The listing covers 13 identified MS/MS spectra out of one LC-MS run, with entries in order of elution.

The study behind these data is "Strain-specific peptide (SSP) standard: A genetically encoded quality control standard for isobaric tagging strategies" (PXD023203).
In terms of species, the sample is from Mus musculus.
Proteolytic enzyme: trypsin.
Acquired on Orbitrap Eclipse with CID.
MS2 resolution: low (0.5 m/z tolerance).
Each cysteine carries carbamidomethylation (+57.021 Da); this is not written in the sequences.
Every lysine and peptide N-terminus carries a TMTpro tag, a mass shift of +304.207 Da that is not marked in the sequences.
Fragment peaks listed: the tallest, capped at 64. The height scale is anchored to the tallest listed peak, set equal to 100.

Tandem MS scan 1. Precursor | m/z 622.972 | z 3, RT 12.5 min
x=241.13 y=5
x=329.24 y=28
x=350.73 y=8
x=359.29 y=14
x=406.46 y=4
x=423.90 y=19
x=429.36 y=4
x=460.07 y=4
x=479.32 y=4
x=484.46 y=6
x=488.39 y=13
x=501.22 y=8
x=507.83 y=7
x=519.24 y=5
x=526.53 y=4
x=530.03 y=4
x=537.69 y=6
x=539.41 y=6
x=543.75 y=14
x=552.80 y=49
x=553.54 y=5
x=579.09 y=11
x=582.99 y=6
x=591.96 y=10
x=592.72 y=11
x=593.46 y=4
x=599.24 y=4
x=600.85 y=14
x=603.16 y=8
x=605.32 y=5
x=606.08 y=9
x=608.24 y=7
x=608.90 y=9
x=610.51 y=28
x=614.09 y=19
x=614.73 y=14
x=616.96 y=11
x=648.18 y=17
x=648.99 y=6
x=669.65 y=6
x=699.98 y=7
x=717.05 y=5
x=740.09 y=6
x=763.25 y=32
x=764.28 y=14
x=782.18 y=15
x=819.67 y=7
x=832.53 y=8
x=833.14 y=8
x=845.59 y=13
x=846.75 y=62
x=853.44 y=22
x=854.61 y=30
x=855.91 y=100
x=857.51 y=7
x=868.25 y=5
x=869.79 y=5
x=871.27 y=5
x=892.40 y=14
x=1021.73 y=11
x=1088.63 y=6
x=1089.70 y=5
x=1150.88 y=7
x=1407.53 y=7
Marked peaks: 460.07 y3 +RER, 359.29 y5 2+ +QE, 423.90 y6 2+ +E, 488.39 y7 2+ +E, 552.80 y8 2+ +E, 610.51 y9 2+ +D, 519.24 b2 +TL, 648.18 b3 +E, 763.25 b4 +D, 892.40 b5 +E, 1407.53 b9, 782.18 b10 2+ +R, 846.75 b11 2+ +E, 479.32 y7-H2O 2+, 543.75 y8-H2O 2+, 501.22 b2-H2O, 616.96 p-H2O 3+, 648.99 b3 13C, 764.28 b4 13C
Rank 1: TLEDEEEQERER (confidence 99%)
Share of listed intensity explained: 41%
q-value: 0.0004
Organism: Mus musculus

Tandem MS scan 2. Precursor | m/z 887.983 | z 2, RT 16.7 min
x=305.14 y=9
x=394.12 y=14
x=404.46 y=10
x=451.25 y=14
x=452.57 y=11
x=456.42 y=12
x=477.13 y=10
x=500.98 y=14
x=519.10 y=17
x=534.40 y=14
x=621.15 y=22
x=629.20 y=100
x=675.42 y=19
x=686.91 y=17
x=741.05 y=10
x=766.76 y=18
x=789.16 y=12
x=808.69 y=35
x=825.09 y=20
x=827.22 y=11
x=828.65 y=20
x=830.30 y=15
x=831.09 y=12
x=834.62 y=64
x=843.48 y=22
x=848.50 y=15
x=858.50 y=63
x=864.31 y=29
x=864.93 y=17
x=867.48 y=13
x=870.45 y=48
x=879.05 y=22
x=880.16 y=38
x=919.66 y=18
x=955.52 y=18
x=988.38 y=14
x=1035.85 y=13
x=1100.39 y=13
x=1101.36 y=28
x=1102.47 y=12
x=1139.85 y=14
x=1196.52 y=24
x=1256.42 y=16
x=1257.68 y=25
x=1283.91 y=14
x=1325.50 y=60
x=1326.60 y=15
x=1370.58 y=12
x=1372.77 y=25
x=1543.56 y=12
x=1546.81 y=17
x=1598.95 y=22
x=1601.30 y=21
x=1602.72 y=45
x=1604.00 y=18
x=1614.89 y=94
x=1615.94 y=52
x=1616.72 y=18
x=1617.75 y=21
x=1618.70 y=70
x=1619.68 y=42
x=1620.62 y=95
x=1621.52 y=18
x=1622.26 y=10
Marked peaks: 451.25 y1 +K, 1100.39 y6, 1256.42 y7 +R, 629.20 y7 2+, 404.46 b1 +V, 519.10 b2 +D, 675.42 b3 +R, 879.05 p-H2O 2+
Rank 1: VDRNENYEK (confidence 90%)
Share of listed intensity explained: 13%
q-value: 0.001
Organism: Mus musculus

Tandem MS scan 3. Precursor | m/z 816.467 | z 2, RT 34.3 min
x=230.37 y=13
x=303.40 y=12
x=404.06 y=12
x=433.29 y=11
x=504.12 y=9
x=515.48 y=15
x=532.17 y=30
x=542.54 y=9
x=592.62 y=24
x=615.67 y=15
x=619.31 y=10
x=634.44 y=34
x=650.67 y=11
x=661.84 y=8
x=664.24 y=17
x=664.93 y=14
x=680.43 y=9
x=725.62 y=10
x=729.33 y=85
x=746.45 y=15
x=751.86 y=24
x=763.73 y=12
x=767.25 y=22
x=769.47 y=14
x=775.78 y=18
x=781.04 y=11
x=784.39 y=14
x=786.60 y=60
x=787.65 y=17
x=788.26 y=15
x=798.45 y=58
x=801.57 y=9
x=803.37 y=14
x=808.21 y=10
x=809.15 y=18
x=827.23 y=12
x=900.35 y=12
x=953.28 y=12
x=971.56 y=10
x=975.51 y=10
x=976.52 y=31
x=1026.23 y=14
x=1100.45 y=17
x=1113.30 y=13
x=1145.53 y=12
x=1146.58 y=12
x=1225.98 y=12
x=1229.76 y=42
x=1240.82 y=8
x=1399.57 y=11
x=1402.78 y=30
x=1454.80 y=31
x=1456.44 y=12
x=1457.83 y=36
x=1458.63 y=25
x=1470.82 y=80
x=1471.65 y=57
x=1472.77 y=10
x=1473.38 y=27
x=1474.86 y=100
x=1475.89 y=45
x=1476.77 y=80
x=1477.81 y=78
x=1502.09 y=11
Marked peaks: 532.17 y4, 1240.82 y7 +KFE, 971.56 b3 +SKF, 1100.45 b4 +E, 1229.76 b5 +E, 664.93 b6 2+ +V, 1457.83 b7 +E, 729.33 b7 2+, 1458.63 b7 13C
Rank 1: SKFEEVER (confidence 90%)
Share of listed intensity explained: 17%
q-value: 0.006
Organism: Mus musculus

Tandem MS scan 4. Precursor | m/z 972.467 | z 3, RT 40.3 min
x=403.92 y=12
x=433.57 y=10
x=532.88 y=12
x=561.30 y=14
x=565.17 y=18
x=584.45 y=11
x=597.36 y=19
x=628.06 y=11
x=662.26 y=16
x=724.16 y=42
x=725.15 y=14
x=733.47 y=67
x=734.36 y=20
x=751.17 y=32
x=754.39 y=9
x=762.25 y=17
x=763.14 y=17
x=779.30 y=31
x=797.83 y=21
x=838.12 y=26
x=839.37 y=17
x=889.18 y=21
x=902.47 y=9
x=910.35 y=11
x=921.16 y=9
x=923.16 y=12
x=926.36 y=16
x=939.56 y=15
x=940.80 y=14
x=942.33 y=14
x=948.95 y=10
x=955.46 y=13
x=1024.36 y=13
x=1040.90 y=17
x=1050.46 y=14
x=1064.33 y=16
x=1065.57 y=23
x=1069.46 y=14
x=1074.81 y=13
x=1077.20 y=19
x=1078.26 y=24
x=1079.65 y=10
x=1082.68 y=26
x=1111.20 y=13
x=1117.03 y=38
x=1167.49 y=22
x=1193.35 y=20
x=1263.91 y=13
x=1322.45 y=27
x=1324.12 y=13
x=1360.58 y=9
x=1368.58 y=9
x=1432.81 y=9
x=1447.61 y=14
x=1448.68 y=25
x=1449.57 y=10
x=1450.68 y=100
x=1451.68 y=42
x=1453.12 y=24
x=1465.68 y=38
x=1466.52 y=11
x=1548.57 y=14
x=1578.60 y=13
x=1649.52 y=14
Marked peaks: 565.17 y2 +NK, 751.17 y4 +DA, 838.12 y5 +S, 1368.58 y10, 1465.68 y11 +P, 733.47 y11 2+, 926.36 y14 2+ +EEQ, 1077.20 y17 2+ +CAA, 762.25 b4, 1064.33 b7 +CAA, 1193.35 b8 +E, 1322.45 b9 +E, 1450.68 b10 +Q, 889.18 b13 2+ +PTE, 1082.68 b17 2+, 724.16 y11-H2O 2+, 1451.68 b10 13C, 1466.52 y11 13C
Rank 1: EQSICAAEEQPTEDGQSDANK (confidence 90%)
Share of listed intensity explained: 44%
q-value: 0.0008
Organism: Mus musculus

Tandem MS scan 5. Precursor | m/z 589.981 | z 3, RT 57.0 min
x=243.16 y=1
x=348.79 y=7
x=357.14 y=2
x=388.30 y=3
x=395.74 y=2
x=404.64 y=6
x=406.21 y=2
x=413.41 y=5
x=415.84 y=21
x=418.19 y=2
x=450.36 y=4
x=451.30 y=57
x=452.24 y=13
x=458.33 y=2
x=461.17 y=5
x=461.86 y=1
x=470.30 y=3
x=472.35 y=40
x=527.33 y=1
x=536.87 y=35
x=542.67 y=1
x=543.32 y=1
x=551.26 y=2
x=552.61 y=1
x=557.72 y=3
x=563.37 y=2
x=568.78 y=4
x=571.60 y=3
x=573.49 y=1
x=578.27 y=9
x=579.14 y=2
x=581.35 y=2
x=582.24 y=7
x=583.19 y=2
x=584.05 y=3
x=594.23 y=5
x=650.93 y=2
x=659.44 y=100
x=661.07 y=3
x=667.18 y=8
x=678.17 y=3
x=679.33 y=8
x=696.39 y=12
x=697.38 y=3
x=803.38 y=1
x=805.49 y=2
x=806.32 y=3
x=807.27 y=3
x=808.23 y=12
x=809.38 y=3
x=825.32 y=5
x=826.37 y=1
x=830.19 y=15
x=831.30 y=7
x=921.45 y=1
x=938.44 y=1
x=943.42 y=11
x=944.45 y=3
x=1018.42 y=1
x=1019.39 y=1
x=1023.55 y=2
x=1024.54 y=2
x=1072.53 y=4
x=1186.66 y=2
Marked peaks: 451.30 y1 +K, 582.24 y2 +M, 696.39 y3 +N, 348.79 y3 2+, 825.32 y4 +E, 413.41 y4 2+, 938.44 y5 +L, 551.26 y6 2+ +Y, 667.18 b3 +M[Oxidation]SQ, 830.19 b4 +Y, 415.84 b4 2+, 943.42 b5 +L, 472.35 b5 2+, 1072.53 b6 +E, 536.87 b6 2+, 659.44 b8 2+ +NM, 679.33 y3-NH3, 808.23 y4-NH3, 584.05 p-H2O 3+, 583.19 y2 13C, 697.38 y3 13C, 809.38 y4-NH3 13C, 826.37 y4 13C, 831.30 b4 13C, 944.45 b5 13C
Rank 1: M[Oxidation]SQYLENMK (confidence 99%)
Share of listed intensity explained: 77%
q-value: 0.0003
Organism: Mus musculus

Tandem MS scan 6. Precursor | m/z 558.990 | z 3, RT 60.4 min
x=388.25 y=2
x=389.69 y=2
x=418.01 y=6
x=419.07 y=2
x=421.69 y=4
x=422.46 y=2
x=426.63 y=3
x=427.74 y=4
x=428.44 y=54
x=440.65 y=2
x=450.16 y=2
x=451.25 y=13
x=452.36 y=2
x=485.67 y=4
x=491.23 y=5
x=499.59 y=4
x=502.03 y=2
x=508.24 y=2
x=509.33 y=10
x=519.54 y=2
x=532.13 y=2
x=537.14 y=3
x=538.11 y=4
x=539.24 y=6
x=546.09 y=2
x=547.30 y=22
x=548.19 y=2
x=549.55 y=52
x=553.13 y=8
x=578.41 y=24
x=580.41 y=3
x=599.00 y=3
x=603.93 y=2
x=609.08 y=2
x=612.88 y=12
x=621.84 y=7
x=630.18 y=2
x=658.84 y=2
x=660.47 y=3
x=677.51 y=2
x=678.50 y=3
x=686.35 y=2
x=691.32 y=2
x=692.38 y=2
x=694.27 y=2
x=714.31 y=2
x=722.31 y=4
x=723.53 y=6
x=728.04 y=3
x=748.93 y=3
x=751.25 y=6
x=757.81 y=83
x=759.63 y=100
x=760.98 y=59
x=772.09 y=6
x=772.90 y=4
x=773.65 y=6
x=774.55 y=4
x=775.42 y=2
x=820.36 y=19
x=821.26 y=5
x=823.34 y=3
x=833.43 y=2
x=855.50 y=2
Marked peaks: 451.25 y1 +K, 580.41 y2 +E, 547.30 b2 +EI, 660.47 b3 +L, 452.36 y1 13C, 548.19 b2 13C
Rank 1: EILYGTNEK (confidence 90%)
Share of listed intensity explained: 7%
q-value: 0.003
Organism: Mus musculus

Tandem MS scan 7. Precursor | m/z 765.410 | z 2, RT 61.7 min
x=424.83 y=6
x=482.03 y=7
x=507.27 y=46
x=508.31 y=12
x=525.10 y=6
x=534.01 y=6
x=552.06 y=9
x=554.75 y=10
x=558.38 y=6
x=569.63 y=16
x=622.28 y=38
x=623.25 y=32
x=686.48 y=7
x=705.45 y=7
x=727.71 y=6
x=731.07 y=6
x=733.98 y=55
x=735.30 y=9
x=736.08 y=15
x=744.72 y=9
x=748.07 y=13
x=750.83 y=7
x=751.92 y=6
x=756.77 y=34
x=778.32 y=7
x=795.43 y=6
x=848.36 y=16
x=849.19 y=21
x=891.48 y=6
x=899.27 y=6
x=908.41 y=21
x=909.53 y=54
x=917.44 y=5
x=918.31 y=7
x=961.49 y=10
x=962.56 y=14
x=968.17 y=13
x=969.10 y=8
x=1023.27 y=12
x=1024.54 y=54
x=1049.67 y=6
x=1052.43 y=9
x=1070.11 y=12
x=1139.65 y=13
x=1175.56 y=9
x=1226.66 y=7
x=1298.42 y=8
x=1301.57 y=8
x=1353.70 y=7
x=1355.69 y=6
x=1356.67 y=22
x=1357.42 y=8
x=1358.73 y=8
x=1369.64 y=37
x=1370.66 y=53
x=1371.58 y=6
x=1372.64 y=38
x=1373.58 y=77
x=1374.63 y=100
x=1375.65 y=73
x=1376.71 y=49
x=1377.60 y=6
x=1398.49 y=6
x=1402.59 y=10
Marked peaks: 482.03 y4, 795.43 y7 +ILS, 908.41 y8 +I, 1023.27 y9 +D, 507.27 b2 +SD, 622.28 b3 +D, 735.30 b4 +I, 848.36 b5 +I, 961.49 b6 +L, 1355.69 b10, 552.06 y5-NH3, 778.32 y7-NH3, 891.48 y8-NH3, 756.77 p-H2O 2+, 508.31 b2 13C
Rank 1: SDDIILSSGYR (confidence 99%)
Share of listed intensity explained: 20%
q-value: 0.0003
Organism: Mus musculus

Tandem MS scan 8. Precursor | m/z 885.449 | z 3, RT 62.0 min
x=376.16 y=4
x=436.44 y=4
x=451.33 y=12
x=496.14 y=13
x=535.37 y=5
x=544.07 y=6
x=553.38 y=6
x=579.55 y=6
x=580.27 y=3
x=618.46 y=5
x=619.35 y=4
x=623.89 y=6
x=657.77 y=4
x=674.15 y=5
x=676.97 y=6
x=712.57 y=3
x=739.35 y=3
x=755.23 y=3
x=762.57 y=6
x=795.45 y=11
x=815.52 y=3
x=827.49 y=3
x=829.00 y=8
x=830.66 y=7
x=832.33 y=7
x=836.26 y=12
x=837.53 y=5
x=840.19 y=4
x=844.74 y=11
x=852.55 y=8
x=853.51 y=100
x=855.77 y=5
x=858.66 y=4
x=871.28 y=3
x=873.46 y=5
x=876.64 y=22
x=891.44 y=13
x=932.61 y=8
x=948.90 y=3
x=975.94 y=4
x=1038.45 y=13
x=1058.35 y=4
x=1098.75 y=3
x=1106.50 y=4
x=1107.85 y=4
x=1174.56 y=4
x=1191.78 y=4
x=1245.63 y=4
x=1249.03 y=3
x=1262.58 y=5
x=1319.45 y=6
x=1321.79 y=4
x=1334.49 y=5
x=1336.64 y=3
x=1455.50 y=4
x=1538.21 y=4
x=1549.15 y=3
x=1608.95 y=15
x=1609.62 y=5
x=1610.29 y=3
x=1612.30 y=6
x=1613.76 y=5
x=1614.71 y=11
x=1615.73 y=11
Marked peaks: 451.33 y1 +K, 795.45 y4 +DTQ, 496.14 y6 2+ +PV, 762.57 b4, 891.44 b5 +E, 1174.56 b8 +PDA, 1245.63 b9 +A, 1038.45 b17 2+, 876.64 y5-H2O
Rank 1: EQSLEPDAATSDDPVDTQK (confidence 99%)
Share of listed intensity explained: 20%
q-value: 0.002
Organism: Mus musculus

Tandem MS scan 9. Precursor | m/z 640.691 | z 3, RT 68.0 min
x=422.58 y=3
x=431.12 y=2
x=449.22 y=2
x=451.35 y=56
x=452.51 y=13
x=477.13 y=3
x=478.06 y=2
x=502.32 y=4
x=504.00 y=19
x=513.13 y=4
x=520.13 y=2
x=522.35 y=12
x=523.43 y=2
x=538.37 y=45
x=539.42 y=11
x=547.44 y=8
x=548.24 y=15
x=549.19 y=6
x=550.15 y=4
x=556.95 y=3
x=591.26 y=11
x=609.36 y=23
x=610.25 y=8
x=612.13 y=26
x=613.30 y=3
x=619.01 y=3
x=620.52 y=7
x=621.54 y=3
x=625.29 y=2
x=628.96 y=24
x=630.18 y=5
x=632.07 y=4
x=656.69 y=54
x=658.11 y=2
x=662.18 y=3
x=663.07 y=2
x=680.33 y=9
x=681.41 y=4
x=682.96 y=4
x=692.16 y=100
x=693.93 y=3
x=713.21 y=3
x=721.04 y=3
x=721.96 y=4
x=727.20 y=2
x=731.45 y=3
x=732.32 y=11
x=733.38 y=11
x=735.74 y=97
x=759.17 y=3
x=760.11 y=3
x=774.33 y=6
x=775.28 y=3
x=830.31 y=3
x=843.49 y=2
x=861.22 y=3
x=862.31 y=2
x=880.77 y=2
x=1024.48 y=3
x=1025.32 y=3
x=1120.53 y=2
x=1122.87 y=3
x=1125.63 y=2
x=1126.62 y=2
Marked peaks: 451.35 y1 +K, 538.37 y2 +S, 609.36 y3 +A, 680.33 y4 +A, 774.33 b5, 1024.48 b7 +SY, 656.69 b10 2+ +SEA, 692.16 b11 2+ +A, 735.74 b12 2+ +S, 591.26 y3-H2O, 504.00 b7-H2O 2+, 547.44 b8-H2O 2+, 612.13 b9-H2O 2+, 452.51 y1 13C, 539.42 y2 13C, 610.25 y3 13C, 681.41 y4 13C, 775.28 b5 13C
Rank 1: GAEVLSYSEAASK (confidence 99%)
Share of listed intensity explained: 71%
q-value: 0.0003
Organism: Mus musculus

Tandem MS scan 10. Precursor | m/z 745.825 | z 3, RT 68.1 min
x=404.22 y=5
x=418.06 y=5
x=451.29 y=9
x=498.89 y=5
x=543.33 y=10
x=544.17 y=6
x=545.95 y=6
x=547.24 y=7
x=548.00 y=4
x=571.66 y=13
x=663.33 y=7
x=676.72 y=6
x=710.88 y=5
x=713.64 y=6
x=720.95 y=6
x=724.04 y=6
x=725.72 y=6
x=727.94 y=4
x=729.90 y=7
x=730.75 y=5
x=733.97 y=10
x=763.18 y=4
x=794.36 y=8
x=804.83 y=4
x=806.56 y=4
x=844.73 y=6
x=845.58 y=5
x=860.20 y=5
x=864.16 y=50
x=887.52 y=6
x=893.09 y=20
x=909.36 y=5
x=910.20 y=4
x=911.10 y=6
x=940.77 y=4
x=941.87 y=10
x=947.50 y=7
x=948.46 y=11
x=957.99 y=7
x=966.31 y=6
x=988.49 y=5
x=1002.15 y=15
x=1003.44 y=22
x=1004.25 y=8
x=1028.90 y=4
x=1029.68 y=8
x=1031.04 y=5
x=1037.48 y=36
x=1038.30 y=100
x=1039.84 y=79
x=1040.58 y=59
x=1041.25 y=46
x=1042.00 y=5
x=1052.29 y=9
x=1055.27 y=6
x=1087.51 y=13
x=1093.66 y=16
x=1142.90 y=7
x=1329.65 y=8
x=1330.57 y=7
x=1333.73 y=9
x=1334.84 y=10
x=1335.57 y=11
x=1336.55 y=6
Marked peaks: 451.29 y1 +K, 498.89 y3 2+ +IK, 1093.66 y4 +P, 1142.90 b4, 571.66 b4 2+, 893.09 b7 2+ +PIK, 1334.84 b6-H2O
Rank 1: LEYKPIKK (confidence 90%)
Share of listed intensity explained: 10%
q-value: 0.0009

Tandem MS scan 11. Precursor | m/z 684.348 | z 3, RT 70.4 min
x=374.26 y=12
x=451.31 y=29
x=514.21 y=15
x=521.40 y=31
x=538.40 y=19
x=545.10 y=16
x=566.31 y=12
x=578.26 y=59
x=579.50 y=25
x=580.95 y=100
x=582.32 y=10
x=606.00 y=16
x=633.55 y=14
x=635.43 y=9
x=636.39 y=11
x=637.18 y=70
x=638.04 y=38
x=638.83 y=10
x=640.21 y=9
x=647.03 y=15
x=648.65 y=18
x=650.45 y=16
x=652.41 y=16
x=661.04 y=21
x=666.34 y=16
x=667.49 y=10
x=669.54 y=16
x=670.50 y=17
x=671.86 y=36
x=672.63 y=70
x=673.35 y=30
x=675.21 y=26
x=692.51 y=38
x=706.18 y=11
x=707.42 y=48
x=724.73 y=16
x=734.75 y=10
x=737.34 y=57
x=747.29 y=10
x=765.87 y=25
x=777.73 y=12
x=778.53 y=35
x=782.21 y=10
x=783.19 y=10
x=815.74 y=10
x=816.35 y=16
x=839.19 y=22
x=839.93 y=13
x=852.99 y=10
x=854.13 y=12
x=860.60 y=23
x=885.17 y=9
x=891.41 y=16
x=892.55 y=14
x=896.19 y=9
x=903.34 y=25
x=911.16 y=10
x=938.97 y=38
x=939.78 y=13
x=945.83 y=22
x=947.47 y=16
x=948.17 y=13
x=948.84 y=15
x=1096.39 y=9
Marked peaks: 374.26 y3 +QAR, 521.40 y4 +F, 578.26 y5 +G, 707.42 y6 +E, 778.53 y7 +A, 692.51 b4, 580.95 b10 2+, 637.18 b11 2+ +L, 737.34 b13 2+ +AE, 938.97 b17 2+
Rank 1: AQGMPEGGGALAEGFQAR (confidence 90%)
Share of listed intensity explained: 35%
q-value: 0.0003
Organism: Mus musculus

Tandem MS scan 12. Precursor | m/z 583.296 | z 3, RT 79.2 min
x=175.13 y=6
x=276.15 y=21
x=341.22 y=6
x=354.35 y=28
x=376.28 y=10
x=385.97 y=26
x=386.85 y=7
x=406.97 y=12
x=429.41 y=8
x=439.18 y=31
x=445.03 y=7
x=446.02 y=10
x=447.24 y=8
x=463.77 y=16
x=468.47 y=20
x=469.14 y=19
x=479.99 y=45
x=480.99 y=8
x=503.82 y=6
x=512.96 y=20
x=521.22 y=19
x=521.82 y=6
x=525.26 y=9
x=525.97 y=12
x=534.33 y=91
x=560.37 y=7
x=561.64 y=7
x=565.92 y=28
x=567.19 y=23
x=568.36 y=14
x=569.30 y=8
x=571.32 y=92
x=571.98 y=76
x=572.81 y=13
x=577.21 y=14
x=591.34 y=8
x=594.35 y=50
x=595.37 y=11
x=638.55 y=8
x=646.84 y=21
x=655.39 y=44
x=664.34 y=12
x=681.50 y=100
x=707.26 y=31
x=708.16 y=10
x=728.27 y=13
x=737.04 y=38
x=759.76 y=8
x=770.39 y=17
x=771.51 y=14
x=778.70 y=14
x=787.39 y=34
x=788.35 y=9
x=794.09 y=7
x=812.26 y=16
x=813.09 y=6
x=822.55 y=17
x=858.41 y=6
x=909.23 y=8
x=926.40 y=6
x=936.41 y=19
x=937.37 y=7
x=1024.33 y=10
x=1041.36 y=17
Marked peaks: 175.13 y1 +R, 276.15 y2 +T, 439.18 y3 +Y, 567.19 y4 +Q, 681.50 y5 +N, 341.22 y5 2+, 812.26 y6 +M, 406.97 y6 2+, 926.40 y7 +N, 463.77 y7 2+, 1041.36 y8 +D, 521.22 y8 2+, 376.28 b1 +A, 594.35 b3 +AF, 707.26 b4 +I, 822.55 b5 +D, 936.41 b6 +N, 469.14 b6 2+, 534.33 b7 2+ +M, 591.34 b8 2+ +N, 655.39 b9 2+ +Q, 737.04 b10 2+ +Y, 787.39 b11 2+ +T, 664.34 y5-NH3, 525.26 b7-H2O 2+, 595.37 b3 13C, 708.16 b4 13C, 813.09 y6 13C, 937.37 b6 13C
Rank 1: AAFIDNMNQYTR (confidence 99%)
Share of listed intensity explained: 53%
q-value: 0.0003
Organism: Mus musculus

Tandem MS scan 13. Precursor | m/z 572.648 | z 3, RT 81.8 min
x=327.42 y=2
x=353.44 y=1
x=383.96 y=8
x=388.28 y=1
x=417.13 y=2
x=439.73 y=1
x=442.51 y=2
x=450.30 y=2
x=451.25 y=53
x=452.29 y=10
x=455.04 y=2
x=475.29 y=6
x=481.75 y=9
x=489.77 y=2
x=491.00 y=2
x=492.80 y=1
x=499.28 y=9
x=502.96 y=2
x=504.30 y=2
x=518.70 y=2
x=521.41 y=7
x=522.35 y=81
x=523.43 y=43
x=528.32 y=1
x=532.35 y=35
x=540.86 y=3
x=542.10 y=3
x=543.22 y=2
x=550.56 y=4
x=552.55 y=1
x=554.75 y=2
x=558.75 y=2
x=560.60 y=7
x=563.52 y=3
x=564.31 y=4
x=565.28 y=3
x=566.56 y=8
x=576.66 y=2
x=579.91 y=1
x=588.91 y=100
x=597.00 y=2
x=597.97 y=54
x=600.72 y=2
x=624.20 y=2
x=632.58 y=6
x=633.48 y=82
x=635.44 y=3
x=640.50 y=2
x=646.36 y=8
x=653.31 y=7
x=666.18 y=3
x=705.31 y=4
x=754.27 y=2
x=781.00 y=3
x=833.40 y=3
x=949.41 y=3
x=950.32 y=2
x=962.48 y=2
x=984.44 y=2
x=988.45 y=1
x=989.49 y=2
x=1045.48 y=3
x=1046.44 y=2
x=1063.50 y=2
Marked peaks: 451.25 y1 +K, 522.35 y2 +A, 653.31 y3 +M, 442.51 y5 2+ +ET, 705.31 b3 +DWV, 833.40 b4 +Q, 481.75 b5 2+ +E, 532.35 b6 2+ +T, 597.97 b7 2+ +M, 633.48 b8 2+ +A, 504.30 y2-H2O, 1045.48 b6-H2O, 588.91 b7-H2O 2+, 452.29 y1 13C, 1046.44 b6-H2O 13C
Rank 1: DWVQETMAK (confidence 99%)
Share of listed intensity explained: 71%
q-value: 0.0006
Organism: Mus musculus